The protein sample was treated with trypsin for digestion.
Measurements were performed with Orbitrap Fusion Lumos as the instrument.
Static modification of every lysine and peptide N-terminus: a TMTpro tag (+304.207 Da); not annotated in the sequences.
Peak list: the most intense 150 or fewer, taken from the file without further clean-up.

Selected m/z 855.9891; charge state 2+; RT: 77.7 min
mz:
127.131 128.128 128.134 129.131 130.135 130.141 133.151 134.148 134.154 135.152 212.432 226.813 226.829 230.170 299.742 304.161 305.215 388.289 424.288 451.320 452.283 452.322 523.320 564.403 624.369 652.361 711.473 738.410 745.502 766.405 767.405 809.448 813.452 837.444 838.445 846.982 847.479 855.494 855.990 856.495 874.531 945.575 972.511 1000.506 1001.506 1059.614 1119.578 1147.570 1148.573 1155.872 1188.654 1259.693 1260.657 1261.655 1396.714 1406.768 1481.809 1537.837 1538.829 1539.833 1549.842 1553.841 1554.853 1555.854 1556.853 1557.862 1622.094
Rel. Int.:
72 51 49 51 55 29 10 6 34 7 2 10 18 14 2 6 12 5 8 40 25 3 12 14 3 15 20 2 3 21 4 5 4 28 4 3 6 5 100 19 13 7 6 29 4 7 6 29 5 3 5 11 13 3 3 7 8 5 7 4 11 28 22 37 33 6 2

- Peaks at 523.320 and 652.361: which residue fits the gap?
  The interval measures 129.041 and matches glutamate (E), residue mass 129.043.

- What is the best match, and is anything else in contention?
  FAENAYFIK (very strong)

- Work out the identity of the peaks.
  127.13: reporter ion; 128.13: reporter ion; 128.13: reporter ion; 129.13: reporter ion; 130.14: reporter ion; 130.14: reporter ion; 133.15: reporter ion; 134.15: reporter ion; 134.15: reporter ion; 135.15: reporter ion; 305.22: cleaved tag; 424.29: a(1); 451.32: y(1); 452.28: b(1); 452.32: y(1) iso1; 523.32: b(2); 564.40: y(2); 624.37: a(3); 652.36: b(3); 711.47: y(3); 738.41: a(4); 766.41: b(4); 767.41: b(4) iso1; 809.45: a(5); 837.44: b(5); 838.45: b(5) iso1; 846.98: precursor-H2O²⁺; 847.48: precursor-NH3²⁺; 855.99: precursor²⁺; 856.50: precursor²⁺ iso1; 874.53: y(4); 945.58: y(5); 972.51: a(6); 1000.51: b(6); 1001.51: b(6) iso1; 1059.61: y(6); 1119.58: a(7); 1147.57: b(7); 1148.57: b(7) iso1; 1188.65: y(7); 1259.69: y(8); 1260.66: b(8); 1261.66: b(8) iso1

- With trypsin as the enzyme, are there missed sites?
  No site was missed.

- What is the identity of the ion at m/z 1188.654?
  m/z 1188.654, ion y(7), the last 7 residues (ENAYFIK), charge 1+.

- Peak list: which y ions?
  y1, y2, y3, y4, y5, y6, y7 and y8.

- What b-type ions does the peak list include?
  b1, b2, b3, b4, b5, b6, b7 and b8.